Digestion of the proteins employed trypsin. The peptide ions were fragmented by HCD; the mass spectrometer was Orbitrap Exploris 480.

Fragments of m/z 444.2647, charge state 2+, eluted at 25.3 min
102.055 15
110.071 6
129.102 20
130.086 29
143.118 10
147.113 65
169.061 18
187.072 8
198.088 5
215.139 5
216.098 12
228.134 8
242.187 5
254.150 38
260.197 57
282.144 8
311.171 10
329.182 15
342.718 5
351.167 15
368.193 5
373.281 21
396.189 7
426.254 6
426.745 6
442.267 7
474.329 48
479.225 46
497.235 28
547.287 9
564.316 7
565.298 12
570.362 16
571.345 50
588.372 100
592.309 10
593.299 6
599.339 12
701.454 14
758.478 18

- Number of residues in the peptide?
  8 residues.

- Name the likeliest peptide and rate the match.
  {"EGINTILK": 0.99}

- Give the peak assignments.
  {"a1": 102.06, "y1-H2O": 129.10, "y1-NH3": 130.09, "y1": 147.11, "b2-H2O": 169.06, "b2": 187.07, "internal NT-H2O": 198.09, "internal TI": 215.14, "internal NT": 216.10, "internal IN": 228.13, "y2-H2O": 242.19, "y2": 260.20, "b3-H2O": 282.14, "internal INT-H2O": 311.17, "internal INT": 329.18, "y6-NH3^2": 342.72, "y3": 373.28, "b4-H2O": 396.19, "internal INTI": 442.27, "y4": 474.33, "b5-H2O": 497.24, "y5-H2O": 570.36, "y5-NH3": 571.35, "y5": 588.37, "y6": 701.45, "y7": 758.48}